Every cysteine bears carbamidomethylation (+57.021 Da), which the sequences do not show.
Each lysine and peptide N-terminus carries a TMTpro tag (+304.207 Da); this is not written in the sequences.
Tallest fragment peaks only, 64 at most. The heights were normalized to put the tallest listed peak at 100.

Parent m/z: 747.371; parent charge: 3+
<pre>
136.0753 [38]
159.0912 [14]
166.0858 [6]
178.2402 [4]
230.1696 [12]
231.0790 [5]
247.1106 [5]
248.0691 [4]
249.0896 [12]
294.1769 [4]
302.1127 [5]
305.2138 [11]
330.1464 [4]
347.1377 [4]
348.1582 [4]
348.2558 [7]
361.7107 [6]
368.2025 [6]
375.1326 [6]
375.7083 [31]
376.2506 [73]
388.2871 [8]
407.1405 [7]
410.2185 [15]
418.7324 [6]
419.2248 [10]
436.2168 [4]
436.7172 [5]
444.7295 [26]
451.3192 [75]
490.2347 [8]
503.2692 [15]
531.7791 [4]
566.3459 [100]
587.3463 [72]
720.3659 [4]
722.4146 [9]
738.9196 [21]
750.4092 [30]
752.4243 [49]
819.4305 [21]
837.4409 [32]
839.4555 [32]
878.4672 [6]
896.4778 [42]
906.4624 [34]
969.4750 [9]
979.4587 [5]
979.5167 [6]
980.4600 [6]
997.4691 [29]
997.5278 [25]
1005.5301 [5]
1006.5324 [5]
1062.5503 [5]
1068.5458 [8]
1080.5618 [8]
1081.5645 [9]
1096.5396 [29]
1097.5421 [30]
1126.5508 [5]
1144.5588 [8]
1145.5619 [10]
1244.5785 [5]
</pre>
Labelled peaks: {"136.0753": "Imm-Y", "159.0912": "Imm-W", "231.0790": "internal-M(+15.99)T-18", "247.1106": "internal-VM(+15.99)", "248.0691": "internal-SC", "249.0896": "internal-M(+15.99)T", "302.1127": "internal-WD", "305.2138": "tag ion", "330.1464": "internal-VM(+15.99)T-18", "347.1377": "internal-SCV", "348.1582": "internal-VM(+15.99)T", "348.2558": "a1", "368.2025": "y3-17(2+)", "376.2506": "b1", "407.1405": "internal-CVM(+15.99)", "451.3192": "y1", "566.3459": "y2", "587.3463": "b3", "722.4146": "a4", "750.4092": "b4", "752.4243": "y3", "819.4305": "b5-18", "837.4409": "b5", "839.4555": "y4", "878.4672": "y5-18", "896.4778": "y5", "969.4750": "a6", "979.4587": "b6-18", "979.5167": "y6-18", "980.4600": "b6-18+i", "997.4691": "b6", "997.5278": "y6", "1068.5458": "a7", "1080.5618": "y7-64", "1081.5645": "y7-64+i", "1096.5396": "b7", "1097.5421": "b7+i", "1126.5508": "y7-18", "1144.5588": "y7", "1145.5619": "y7+i"}
Sequence: APNYSCVM(+15.99)TGSWDK, 99%
Modifications: oxidation on M8
Monoisotopic mass: 2239.0899 Da
Share of listed intensity explained: 78%
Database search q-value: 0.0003
Observed mass: 2239.091 Da
Residues the ladder does not order: P2-N3

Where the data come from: Sample origin: Homo sapiens. Cell pellets lysed in NP-40 buffer with protease and phosphatase inhibitors; 50 µg protein trypsin-digested, TMTpro labelled, fractionated, and analysed on an Orbitrap Fusion Lumos with MS2 acquisition. Recorded for this sample: strain: GSC456; material: glioblastoma stem cells; health: glioblastoma; fraction: 04. The sample was digested using trypsin. Data were collected with HCD fragmentation on Orbitrap Fusion Lumos.